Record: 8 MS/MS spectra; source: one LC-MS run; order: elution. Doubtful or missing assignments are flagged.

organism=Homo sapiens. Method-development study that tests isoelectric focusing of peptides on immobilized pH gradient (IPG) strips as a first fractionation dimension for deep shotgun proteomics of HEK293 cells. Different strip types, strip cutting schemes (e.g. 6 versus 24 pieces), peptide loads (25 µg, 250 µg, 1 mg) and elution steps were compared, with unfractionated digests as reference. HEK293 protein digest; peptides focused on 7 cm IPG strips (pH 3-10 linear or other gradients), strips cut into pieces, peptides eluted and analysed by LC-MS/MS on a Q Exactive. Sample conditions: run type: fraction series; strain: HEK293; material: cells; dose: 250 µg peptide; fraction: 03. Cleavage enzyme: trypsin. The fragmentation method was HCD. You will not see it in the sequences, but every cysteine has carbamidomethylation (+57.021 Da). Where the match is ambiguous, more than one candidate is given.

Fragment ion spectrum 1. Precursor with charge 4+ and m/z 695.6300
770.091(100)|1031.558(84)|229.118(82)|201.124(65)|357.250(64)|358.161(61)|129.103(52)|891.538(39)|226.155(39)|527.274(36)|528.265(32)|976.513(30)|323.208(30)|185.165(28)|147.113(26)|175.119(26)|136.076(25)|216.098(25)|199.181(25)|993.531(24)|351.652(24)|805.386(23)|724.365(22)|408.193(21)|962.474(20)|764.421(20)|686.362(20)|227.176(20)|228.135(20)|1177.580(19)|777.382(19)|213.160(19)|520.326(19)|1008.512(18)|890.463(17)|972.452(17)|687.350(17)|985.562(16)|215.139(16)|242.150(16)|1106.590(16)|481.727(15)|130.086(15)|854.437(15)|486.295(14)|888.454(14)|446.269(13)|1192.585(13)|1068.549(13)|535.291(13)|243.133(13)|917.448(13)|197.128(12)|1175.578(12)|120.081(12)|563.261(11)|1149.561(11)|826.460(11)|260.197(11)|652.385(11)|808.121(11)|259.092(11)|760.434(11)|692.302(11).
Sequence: VEELPPKPLEQGDETPKPPKPDPLK at M+1, probability 0.90
Formula: C126H204N30O40
Bond coverage: 8 of 24
Residues the ladder does not order: V1-E2, P5-K7, P8-K17, P18-D22
Interpreted peaks:
770.091(100) = y21^3+|1031.558(84) = ?|229.118(82) = b2|201.124(65) = a2|357.250(64) = y3|358.161(61) = b3|129.103(52) = y1-H2O|891.538(39) = y8|226.155(39) = ?|527.274(36) = ?|528.265(32) = ?|976.513(30) = ?|323.208(30) = internal PPK|185.165(28) = ?|147.113(26) = y1|175.119(26) = ?|136.076(25) = ?|216.098(25) = ?|199.181(25) = ?|993.531(24) = y18^2+|351.652(24) = ?|805.386(23) = ?|724.365(22) = ?|408.193(21) = ?|962.474(20) = ?|764.421(20) = ?|686.362(20) = ?|227.176(20) = ?|228.135(20) = ?|1177.580(19) = ?|777.382(19) = ?|213.160(19) = ?|520.326(19) = ?|1008.512(18) = ?|890.463(17) = ?|972.452(17) = ?|687.350(17) = ?|985.562(16) = ?|215.139(16) = ?|242.150(16) = ?|1106.590(16) = ?|481.727(15) = ?|130.086(15) = y1-NH3|854.437(15) = ?|486.295(14) = ?|888.454(14) = ?|446.269(13) = y8^2+|1192.585(13) = ?|1068.549(13) = ?|535.291(13) = internal PPKPD|243.133(13) = ?|917.448(13) = ?|197.128(12) = ?|1175.578(12) = ?|120.081(12) = ?|563.261(11) = ?|1149.561(11) = ?|826.460(11) = ?|260.197(11) = y2|652.385(11) = ?|808.121(11) = ?|259.092(11) = ?|760.434(11) = ?|692.302(11) = ?.

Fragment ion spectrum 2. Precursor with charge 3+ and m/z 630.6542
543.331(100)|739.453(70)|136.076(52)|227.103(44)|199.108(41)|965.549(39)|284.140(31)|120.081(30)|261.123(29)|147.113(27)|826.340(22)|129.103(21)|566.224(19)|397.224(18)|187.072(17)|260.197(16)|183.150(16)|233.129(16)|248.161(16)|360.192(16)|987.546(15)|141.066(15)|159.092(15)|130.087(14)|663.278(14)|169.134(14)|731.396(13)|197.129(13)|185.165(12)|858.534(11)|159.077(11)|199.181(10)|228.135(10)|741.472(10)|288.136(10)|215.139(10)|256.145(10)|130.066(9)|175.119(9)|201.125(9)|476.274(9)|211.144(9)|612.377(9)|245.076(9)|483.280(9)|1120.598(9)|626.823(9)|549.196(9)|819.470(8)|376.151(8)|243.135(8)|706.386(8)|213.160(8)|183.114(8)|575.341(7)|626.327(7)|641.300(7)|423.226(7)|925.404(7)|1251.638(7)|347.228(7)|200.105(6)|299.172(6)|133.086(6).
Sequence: WTYDPYVPEPVPWLK, probability 0.99
Formula: C95H128N18O23
Bond coverage: 9 of 14
Residues the ladder does not order: W1-T2, Y3-D4, P8-E9, P10-V11, P12-W13
Interpreted peaks:
543.331(100) = y4|739.453(70) = y6|136.076(52) = immonium Y|227.103(44) = ?|199.108(41) = ?|965.549(39) = y8|284.140(31) = ?|120.081(30) = ?|261.123(29) = ?|147.113(27) = y1|826.340(22) = b6|129.103(21) = y1-H2O|566.224(19) = b4|397.224(18) = internal PWL|187.072(17) = ?|260.197(16) = y2|183.150(16) = ?|233.129(16) = ?|248.161(16) = ?|360.192(16) = internal PYV|987.546(15) = ?|141.066(15) = ?|159.092(15) = immonium W|130.087(14) = y1-NH3|663.278(14) = b5|169.134(14) = ?|731.396(13) = ?|197.129(13) = ?|185.165(12) = ?|858.534(11) = ?|159.077(11) = ?|199.181(10) = ?|228.135(10) = ?|741.472(10) = ?|288.136(10) = b2|215.139(10) = ?|256.145(10) = ?|130.066(9) = ?|175.119(9) = ?|201.125(9) = ?|476.274(9) = ?|211.144(9) = ?|612.377(9) = ?|245.076(9) = ?|483.280(9) = y8^2+|1120.598(9) = ?|626.823(9) = ?|549.196(9) = ?|819.470(8) = ?|376.151(8) = internal YDP|243.135(8) = ?|706.386(8) = ?|213.160(8) = ?|183.114(8) = ?|575.341(7) = ?|626.327(7) = ?|641.300(7) = ?|423.226(7) = internal VPEP|925.404(7) = b7|1251.638(7) = ?|347.228(7) = ?|200.105(6) = ?|299.172(6) = ?|133.086(6) = ?.

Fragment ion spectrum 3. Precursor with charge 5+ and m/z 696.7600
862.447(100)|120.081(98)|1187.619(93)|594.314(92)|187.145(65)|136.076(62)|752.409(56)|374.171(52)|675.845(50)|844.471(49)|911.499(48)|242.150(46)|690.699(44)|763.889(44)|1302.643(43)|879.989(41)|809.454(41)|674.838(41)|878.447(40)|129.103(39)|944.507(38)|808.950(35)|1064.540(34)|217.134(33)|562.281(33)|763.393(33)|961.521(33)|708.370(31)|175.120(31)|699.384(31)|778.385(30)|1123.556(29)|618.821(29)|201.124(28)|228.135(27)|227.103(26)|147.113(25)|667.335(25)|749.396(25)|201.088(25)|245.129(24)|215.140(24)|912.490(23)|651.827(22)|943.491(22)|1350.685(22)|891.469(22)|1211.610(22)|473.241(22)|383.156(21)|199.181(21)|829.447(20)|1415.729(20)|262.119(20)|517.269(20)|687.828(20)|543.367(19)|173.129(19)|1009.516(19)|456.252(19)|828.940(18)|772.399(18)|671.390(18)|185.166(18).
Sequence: LTRPGSSYFNLNPFEVLQIDPEVTDEEIKK at M+1, probability 0.90
Formula: C157H244N38O51
Bond coverage: 14 of 29
Residues the ladder does not order: L1-T2, R3-S7, P13-V16, P21-E22, V23-K29
Interpreted peaks:
862.447(100) = b8|120.081(98) = immonium F|1187.619(93) = y10|594.314(92) = y10^2+|187.145(65) = a2|136.076(62) = immonium Y|752.409(56) = ?|374.171(52) = internal PFE|675.845(50) = b12^2+|844.471(49) = ?|911.499(48) = ?|242.150(46) = internal LQ|690.699(44) = ?|763.889(44) = y13-NH3^2+|1302.643(43) = y11|879.989(41) = ?|809.454(41) = ?|674.838(41) = ?|878.447(40) = ?|129.103(39) = y1-H2O|944.507(38) = ?|808.950(35) = ?|1064.540(34) = ?|217.134(33) = internal PF-CO|562.281(33) = b10^2+|763.393(33) = y13-H2O^2+|961.521(33) = y8|708.370(31) = y12^2+|175.120(31) = ?|699.384(31) = b7|778.385(30) = ?|1123.556(29) = b10|618.821(29) = b11^2+|201.124(28) = internal VT|228.135(27) = internal NL|227.103(26) = internal PE|147.113(25) = y1|667.335(25) = b12-NH3^2+|749.396(25) = ?|201.088(25) = ?|245.129(24) = internal PF|215.140(24) = b2|912.490(23) = ?|651.827(22) = y11^2+|943.491(22) = ?|1350.685(22) = b12|891.469(22) = ?|1211.610(22) = ?|473.241(22) = internal PFEV|383.156(21) = ?|199.181(21) = ?|829.447(20) = y14^2+ 13C|1415.729(20) = y12|262.119(20) = internal FN|517.269(20) = ?|687.828(20) = ?|543.367(19) = ?|173.129(19) = internal VT-CO|1009.516(19) = b9|456.252(19) = ?|828.940(18) = y14^2+|772.399(18) = y13^2+|671.390(18) = ?|185.166(18) = ?.

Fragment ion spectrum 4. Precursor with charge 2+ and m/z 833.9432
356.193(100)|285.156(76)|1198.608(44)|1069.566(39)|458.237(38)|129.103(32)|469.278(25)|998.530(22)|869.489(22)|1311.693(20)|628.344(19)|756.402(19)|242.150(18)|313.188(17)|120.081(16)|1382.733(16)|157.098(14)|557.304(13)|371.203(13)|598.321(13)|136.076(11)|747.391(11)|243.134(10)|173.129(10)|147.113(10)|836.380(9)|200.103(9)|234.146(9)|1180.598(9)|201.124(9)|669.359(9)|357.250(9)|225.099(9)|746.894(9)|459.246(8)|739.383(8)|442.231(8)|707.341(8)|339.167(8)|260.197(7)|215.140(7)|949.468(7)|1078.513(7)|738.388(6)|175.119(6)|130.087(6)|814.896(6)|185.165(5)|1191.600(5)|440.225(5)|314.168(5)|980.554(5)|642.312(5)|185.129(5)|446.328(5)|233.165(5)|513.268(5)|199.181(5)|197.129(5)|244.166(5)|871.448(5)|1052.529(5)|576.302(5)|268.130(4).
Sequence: [Carbamyl]-IQALEAELQAVSHSK, probability 0.99
Formula: C71H119N21O25
Bond coverage: 14 of 14
Residues the ladder does not order: none
Interpreted peaks:
356.193(100) = b3|285.156(76) = b2|1198.608(44) = y11|1069.566(39) = y10|458.237(38) = y4|129.103(32) = a1|469.278(25) = b4|998.530(22) = y9|869.489(22) = y8|1311.693(20) = y12|628.344(19) = y6|756.402(19) = y7|242.150(18) = internal LQ|313.188(17) = internal QAL|120.081(16) = ?|1382.733(16) = y13|157.098(14) = b1|557.304(13) = y5|371.203(13) = y3|598.321(13) = b5|136.076(11) = ?|747.391(11) = y14-NH3^2+|243.134(10) = internal LE|173.129(10) = ?|147.113(10) = y1|836.380(9) = ?|200.103(9) = internal QA|234.146(9) = y2|1180.598(9) = y11-H2O|201.124(9) = ?|669.359(9) = b6|357.250(9) = ?|225.099(9) = internal SH|746.894(9) = y14-H2O^2+|459.246(8) = ?|739.383(8) = y7-NH3|442.231(8) = internal QALE|707.341(8) = ?|339.167(8) = b3-NH3|260.197(7) = ?|215.140(7) = internal LE-CO|949.468(7) = ?|1078.513(7) = ?|738.388(6) = y7-H2O|175.119(6) = ?|130.087(6) = y1-NH3|814.896(6) = ?|185.165(5) = ?|1191.600(5) = ?|440.225(5) = y4-H2O|314.168(5) = ?|980.554(5) = ?|642.312(5) = ?|185.129(5) = internal AL|446.328(5) = ?|233.165(5) = ?|513.268(5) = ?|199.181(5) = ?|197.129(5) = ?|244.166(5) = ?|871.448(5) = ?|1052.529(5) = ?|576.302(5) = ?|268.130(4) = b2-NH3.

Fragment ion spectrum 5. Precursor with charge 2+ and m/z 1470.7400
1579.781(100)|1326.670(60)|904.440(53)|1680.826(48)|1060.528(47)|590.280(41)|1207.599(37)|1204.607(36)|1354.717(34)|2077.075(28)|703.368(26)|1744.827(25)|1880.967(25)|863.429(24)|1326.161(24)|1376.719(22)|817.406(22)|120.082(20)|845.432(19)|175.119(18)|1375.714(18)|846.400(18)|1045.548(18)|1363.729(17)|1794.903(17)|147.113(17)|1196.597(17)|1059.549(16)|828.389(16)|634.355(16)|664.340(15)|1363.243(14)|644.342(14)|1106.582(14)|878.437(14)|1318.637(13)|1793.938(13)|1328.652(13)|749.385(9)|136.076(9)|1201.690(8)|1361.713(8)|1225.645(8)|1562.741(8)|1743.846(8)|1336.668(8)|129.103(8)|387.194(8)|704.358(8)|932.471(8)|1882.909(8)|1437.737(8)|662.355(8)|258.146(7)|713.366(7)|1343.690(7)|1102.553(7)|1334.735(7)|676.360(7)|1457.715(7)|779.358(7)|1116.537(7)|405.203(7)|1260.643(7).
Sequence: FGLSSGLSNPVSLTPFQFGVSNLGQEEK at M+1, probability 0.85
Formula: C132H203N33O43
Bond coverage: 14 of 27
Residues the ladder does not order: F1-L7, P10-V11, S12-L13, P15-Q17, G19-V20, G24-Q25
Interpreted peaks:
1579.781(100) = y14|1326.670(60) = ?|904.440(53) = y8|1680.826(48) = y15|1060.528(47) = y10|590.280(41) = y5|1207.599(37) = y11|1204.607(36) = ?|1354.717(34) = ?|2077.075(28) = y19|703.368(26) = y6|1744.827(25) = ?|1880.967(25) = y17|863.429(24) = b9|1326.161(24) = ?|1376.719(22) = ?|817.406(22) = y7|120.082(20) = immonium F|845.432(19) = ?|175.119(18) = ?|1375.714(18) = ?|846.400(18) = b9-NH3|1045.548(18) = ?|1363.729(17) = ?|1794.903(17) = ?|147.113(17) = y1|1196.597(17) = ?|1059.549(16) = b11|828.389(16) = ?|634.355(16) = a7|664.340(15) = ?|1363.243(14) = ?|644.342(14) = b7-H2O|1106.582(14) = ?|878.437(14) = ?|1318.637(13) = y12-NH3|1793.938(13) = ?|1328.652(13) = ?|749.385(9) = b8|136.076(9) = ?|1201.690(8) = ?|1361.713(8) = ?|1225.645(8) = ?|1562.741(8) = y14-NH3|1743.846(8) = ?|1336.668(8) = ?|129.103(8) = y1-H2O|387.194(8) = y3-H2O|704.358(8) = ?|932.471(8) = y17-NH3^2+|1882.909(8) = ?|1437.737(8) = ?|662.355(8) = b7|258.146(7) = y2-H2O|713.366(7) = ?|1343.690(7) = b14-NH3|1102.553(7) = ?|1334.735(7) = ?|676.360(7) = ?|1457.715(7) = ?|779.358(7) = ?|1116.537(7) = ?|405.203(7) = y3|1260.643(7) = ?.

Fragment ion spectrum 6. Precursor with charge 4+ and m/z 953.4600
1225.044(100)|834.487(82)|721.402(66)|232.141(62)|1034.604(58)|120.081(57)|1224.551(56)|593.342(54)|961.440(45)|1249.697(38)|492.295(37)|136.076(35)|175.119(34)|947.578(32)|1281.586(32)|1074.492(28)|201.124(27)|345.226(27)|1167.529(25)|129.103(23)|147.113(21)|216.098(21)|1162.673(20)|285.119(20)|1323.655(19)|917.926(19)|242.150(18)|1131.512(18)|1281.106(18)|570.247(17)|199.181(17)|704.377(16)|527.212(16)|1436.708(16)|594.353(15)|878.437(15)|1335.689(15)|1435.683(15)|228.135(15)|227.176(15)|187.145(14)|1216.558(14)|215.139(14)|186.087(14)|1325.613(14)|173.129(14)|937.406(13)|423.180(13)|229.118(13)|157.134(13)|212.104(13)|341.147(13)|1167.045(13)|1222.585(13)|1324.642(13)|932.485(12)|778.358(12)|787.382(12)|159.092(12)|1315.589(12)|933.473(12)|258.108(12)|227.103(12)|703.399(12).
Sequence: MGPHFYGFGSQLLHFDSPEN[Deamidated]ADISQSLLQTFIGR, probability 0.70 or MGPHFYGFGSQLLHFDSPENADISQSLLQTFIGR at M+1, probability 0.25
A deamidated peptide is hard to tell from a heavier isotope of the unmodified one.
Interpreted peaks (top candidate):
1225.044(100) = b22^2+|834.487(82) = y7|721.402(66) = y6|232.141(62) = y2|1034.604(58) = y9|120.081(57) = immonium F|1224.551(56) = ?|593.342(54) = y5|961.440(45) = b17^2+|1249.697(38) = y11|492.295(37) = y4|136.076(35) = immonium Y|175.119(34) = y1|947.578(32) = y8|1281.586(32) = b23^2+|1074.492(28) = b19^2+|201.124(27) = internal IS|345.226(27) = y3|1167.529(25) = b21^2+|129.103(23) = ?|147.113(21) = ?|216.098(21) = internal SQ|1162.673(20) = y10|285.119(20) = ?|1323.655(19) = ?|917.926(19) = b16^2+|242.150(18) = internal QL|1131.512(18) = ?|1281.106(18) = ?|570.247(17) = b5|199.181(17) = internal LL-CO|704.377(16) = y6-NH3|527.212(16) = ?|1436.708(16) = ?|594.353(15) = ?|878.437(15) = ?|1335.689(15) = ?|1435.683(15) = b13|228.135(15) = ?|227.176(15) = internal LL|187.145(14) = ?|1216.558(14) = ?|215.139(14) = ?|186.087(14) = ?|1325.613(14) = ?|173.129(14) = internal IS-CO|937.406(13) = b8|423.180(13) = b4|229.118(13) = internal DI|157.134(13) = ?|212.104(13) = ?|341.147(13) = ?|1167.045(13) = ?|1222.585(13) = ?|1324.642(13) = ?|932.485(12) = ?|778.358(12) = b14-NH3^2+|787.382(12) = ?|159.092(12) = ?|1315.589(12) = ?|933.473(12) = ?|258.108(12) = ?|227.103(12) = internal PE|703.399(12) = y6-H2O.

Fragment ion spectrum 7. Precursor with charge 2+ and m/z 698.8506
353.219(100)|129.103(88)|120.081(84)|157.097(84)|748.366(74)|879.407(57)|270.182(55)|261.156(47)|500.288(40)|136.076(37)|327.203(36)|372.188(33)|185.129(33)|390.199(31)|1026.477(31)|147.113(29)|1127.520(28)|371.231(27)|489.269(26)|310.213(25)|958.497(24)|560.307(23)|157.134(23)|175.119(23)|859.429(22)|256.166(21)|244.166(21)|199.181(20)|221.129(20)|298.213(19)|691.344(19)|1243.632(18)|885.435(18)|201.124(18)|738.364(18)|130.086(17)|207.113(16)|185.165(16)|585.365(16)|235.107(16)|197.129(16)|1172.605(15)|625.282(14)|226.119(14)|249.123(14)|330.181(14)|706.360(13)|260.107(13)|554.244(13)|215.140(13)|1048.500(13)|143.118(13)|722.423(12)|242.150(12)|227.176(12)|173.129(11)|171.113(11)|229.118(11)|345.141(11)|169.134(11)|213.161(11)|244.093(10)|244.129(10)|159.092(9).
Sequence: [Carbamyl]-LLTFMGMAVENK, probability 0.99
Formula: C61H101N15O18S2
Bond coverage: 11 of 11
Residues the ladder does not order: none
Interpreted peaks:
353.219(100) = b3-H2O|129.103(88) = a1|120.081(84) = immonium F|157.097(84) = b1|748.366(74) = y7|879.407(57) = y8|270.182(55) = b2|261.156(47) = y2|500.288(40) = b4-H2O|136.076(37) = ?|327.203(36) = ?|372.188(33) = y3-H2O|185.129(33) = ?|390.199(31) = y3|1026.477(31) = y9|147.113(29) = y1|1127.520(28) = y10|371.231(27) = b3|489.269(26) = y4|310.213(25) = ?|958.497(24) = ?|560.307(23) = y5|157.134(23) = ?|175.119(23) = ?|859.429(22) = ?|256.166(21) = ?|244.166(21) = ?|199.181(20) = ?|221.129(20) = internal TF-CO|298.213(19) = ?|691.344(19) = y6|1243.632(18) = ?|885.435(18) = ?|201.124(18) = internal VE-CO|738.364(18) = ?|130.086(17) = y1-NH3|207.113(16) = ?|185.165(16) = ?|585.365(16) = ?|235.107(16) = ?|197.129(16) = internal LT-H2O|1172.605(15) = ?|625.282(14) = ?|226.119(14) = ?|249.123(14) = internal TF|330.181(14) = ?|706.360(13) = b6|260.107(13) = internal GMA|554.244(13) = ?|215.140(13) = internal LT|1048.500(13) = ?|143.118(13) = internal AV-CO|722.423(12) = ?|242.150(12) = ?|227.176(12) = ?|173.129(11) = ?|171.113(11) = internal AV|229.118(11) = internal VE|345.141(11) = ?|169.134(11) = ?|213.161(11) = ?|244.093(10) = internal EN|244.129(10) = y2-NH3|159.092(9) = ?.

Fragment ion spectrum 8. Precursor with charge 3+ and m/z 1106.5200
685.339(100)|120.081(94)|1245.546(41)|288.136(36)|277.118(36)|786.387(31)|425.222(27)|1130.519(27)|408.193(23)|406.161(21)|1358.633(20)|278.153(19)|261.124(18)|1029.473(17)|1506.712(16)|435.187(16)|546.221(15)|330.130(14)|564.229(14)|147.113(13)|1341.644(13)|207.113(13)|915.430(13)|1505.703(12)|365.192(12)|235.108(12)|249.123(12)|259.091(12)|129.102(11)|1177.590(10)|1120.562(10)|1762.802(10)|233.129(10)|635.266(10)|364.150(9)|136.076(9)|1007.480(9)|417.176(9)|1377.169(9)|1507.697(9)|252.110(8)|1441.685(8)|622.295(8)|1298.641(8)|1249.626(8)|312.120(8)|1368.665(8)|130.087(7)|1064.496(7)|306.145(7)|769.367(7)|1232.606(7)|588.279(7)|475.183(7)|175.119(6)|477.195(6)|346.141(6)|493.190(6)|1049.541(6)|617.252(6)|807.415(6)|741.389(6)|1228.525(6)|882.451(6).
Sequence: ASFEEASNQLINHIEQFLDTNETPYFMK at M+1, probability 0.90
Formula: C148H218N36O49S
Bond coverage: 16 of 27
Residues the ladder does not order: A1-F3, S7-I14, E15-Q16, P24-Y25
Interpreted peaks:
685.339(100) = y5|120.081(94) = immonium F|1245.546(41) = y10|288.136(36) = b3-H2O|277.118(36) = internal FE|786.387(31) = y6|425.222(27) = y3|1130.519(27) = y9|408.193(23) = y3-NH3|406.161(21) = internal FEE|1358.633(20) = y11|278.153(19) = y2|261.124(18) = y2-NH3|1029.473(17) = y8|1506.712(16) = y12 13C|435.187(16) = b4|546.221(15) = b5-H2O|330.130(14) = internal EEA|564.229(14) = b5|147.113(13) = y1|1341.644(13) = y22^2+|207.113(13) = internal SF-CO|915.430(13) = y7|1505.703(12) = y12|365.192(12) = internal INH|235.108(12) = internal SF|249.123(12) = internal FE-CO|259.091(12) = internal EE|129.102(11) = y1-H2O|1177.590(10) = ?|1120.562(10) = ?|1762.802(10) = y14|233.129(10) = ?|635.266(10) = b6|364.150(9) = internal SFE|136.076(9) = immonium Y|1007.480(9) = ?|417.176(9) = b4-H2O|1377.169(9) = y23^2+|1507.697(9) = ?|252.110(8) = internal NH|1441.685(8) = ?|622.295(8) = ?|1298.641(8) = ?|1249.626(8) = ?|312.120(8) = internal EEA-H2O|1368.665(8) = y23-NH3^2+|130.087(7) = y1-NH3|1064.496(7) = ?|306.145(7) = b3|769.367(7) = ?|1232.606(7) = y20-NH3^2+|588.279(7) = ?|475.183(7) = ?|175.119(6) = ?|477.195(6) = internal FEEA|346.141(6) = internal SFE-H2O|493.190(6) = internal SFEE|1049.541(6) = ?|617.252(6) = b6-H2O|807.415(6) = ?|741.389(6) = ?|1228.525(6) = y10-NH3|882.451(6) = ?.